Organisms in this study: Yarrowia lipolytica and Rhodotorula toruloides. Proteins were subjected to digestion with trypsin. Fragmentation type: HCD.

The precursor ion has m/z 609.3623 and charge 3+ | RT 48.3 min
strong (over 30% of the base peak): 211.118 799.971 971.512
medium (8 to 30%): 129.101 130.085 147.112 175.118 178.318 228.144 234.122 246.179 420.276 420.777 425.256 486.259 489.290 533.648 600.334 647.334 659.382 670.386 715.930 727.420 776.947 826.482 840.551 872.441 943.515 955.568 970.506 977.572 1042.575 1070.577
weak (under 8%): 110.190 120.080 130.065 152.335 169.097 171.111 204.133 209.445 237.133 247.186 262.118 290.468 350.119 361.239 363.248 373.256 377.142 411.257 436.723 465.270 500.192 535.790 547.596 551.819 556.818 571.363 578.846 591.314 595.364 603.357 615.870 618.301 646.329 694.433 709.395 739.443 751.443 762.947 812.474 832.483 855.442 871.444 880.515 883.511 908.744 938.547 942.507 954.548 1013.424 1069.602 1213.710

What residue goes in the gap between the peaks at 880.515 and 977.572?
The match is proline (P): gap 97.057, residue mass 97.053.

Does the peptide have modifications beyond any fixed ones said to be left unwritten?
No, none.

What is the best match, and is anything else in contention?
ARPAISPRPPIPAEVVR - high

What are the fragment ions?
169.097	PA internal
175.118	y1
211.118	b2-NH3
228.144	b2
373.256	y3
425.256	b8++
465.270	b9-NH3++
489.290	y9++
533.648	y15+++
578.846	b11++
603.357	parent-H2O+++
615.870	y11++
659.382	y12++
670.386	y6
715.930	y13++
727.420	b14++
751.443	y14++
776.947	b15++
799.971	y15++
826.482	b16++
832.483	b8-NH3
880.515	y8
977.572	y9
1213.710	y11-NH3
Looks chimeric with: NFDLRPGAVVK/2 at m/z 608.34, with y1 147.112, y2 246.179, b2 262.118, b3 377.142, b5 646.329, b8 871.444, b9 970.506